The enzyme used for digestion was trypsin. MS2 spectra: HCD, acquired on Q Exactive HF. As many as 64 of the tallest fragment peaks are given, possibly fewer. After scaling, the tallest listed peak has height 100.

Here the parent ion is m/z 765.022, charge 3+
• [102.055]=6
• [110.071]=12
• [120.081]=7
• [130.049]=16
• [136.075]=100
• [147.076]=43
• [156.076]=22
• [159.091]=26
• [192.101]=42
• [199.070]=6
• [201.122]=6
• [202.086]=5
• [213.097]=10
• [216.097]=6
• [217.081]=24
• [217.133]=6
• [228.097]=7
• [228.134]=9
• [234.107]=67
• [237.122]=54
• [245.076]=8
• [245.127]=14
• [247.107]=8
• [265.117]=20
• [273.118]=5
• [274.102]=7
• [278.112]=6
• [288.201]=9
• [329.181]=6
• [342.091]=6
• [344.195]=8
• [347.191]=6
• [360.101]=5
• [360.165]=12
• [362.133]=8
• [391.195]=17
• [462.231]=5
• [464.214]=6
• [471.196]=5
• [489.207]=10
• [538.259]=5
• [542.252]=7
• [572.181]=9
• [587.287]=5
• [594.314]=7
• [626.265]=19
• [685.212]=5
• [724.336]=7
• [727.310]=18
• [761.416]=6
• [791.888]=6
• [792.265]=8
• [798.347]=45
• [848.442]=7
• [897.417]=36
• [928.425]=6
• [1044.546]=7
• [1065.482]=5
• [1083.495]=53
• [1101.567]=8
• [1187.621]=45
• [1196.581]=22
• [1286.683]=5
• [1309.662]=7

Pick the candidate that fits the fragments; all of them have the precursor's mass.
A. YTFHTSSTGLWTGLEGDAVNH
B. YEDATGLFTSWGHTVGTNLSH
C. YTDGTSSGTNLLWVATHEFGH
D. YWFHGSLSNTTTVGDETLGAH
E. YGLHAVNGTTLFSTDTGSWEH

The answer is C, YTDGTSSGTNLLWVATHEFGH. Matched ions (b and y): 3 for A, 3 for B, 13 for C, 2 for D and 3 for E.

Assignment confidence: firm
Ions assigned: 102.055 [imm(E)], 110.071 [imm(H)], 120.081 [imm(F)], 136.075 [imm(Y)], 156.076 [y1], 159.091 [imm(W)], 199.070 [int(TD-H2O)], 213.097 [y2], 216.097 [int(TN)], 217.081 [int(TD)], 228.134 [int(NL)], 237.122 [a2], 247.107 [b2-H2O], 265.117 [b2], 273.118 [int(GTN)], 274.102 [int(TDG)], 329.181 [int(TNL)], 360.165 [y3], 362.133 [b3-H2O], 471.196 [y4-H2O], 489.207 [y4], 542.252 [y9^2+], 626.265 [y5], 727.310 [y6], 798.347 [y7], 897.417 [y8], 1083.495 [y9], 1196.581 [y10], 1309.662 [y11]